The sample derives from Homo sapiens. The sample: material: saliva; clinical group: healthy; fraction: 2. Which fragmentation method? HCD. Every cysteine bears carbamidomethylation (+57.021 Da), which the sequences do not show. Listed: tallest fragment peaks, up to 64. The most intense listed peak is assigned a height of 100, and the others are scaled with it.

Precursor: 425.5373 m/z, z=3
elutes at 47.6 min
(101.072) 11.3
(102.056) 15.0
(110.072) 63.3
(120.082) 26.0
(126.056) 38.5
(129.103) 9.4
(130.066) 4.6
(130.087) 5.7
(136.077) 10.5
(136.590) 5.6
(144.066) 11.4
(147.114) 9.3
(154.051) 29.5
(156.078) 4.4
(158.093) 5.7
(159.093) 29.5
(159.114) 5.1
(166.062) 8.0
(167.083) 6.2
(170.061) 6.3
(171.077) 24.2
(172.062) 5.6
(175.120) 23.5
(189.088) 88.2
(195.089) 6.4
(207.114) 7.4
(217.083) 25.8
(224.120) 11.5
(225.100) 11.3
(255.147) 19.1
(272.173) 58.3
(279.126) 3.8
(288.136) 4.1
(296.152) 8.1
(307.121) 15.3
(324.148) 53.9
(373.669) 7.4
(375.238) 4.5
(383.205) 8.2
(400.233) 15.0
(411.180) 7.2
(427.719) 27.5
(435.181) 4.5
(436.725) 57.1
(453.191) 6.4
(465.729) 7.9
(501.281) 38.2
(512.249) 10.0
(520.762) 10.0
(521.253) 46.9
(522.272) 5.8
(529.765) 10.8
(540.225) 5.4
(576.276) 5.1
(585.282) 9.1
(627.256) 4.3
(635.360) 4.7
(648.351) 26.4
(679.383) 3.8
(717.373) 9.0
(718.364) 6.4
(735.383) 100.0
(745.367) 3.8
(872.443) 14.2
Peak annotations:
- y_1+ +R, 175.120
- y_2+ +P, 272.173
- y_2++, 136.590
- y_3+ +Q, 400.233
- y_4+ +T, 501.281
- y_5+ +F, 648.351
- y_6+ +S, 735.383
- y_7+ +H, 872.443
- y_7++, 436.725
- y_8++ +W, 529.765
- b_2+ +SE, 217.083
- b_4+ +WH, 540.225
- b_5+ +S, 627.256
- y_1-NH3+, 158.093
- y_2-NH3+, 255.147
- y_3-NH3+, 383.205
- y_6-H2O+, 717.373
- y_7-H2O++, 427.719
- y_8-H2O++, 520.762
- y_8-NH3++, 521.253
- y_9-H2O++, 585.282
- a_2+, 189.088
- HS internal, 225.100
- WH-CO internal, 296.152
- WH internal, 324.148
- WHS internal, 411.180
- EWH-H2O internal, 435.181
- EWH internal, 453.191
- imm Q, 101.072
- imm E, 102.056
- imm H, 110.072
- imm F, 120.082
- imm W, 159.093
Candidate peptides:
1) SEWHSFTQPR (prob. 0.99)
Modified residues: none | Chemical formula: C57H79N17O17 | Precursor mass error: +4.8 ppm | Explained intensity: 75% | Precursor neutral mass: 1273.590 Da | Stretches of unproven order: S1-E2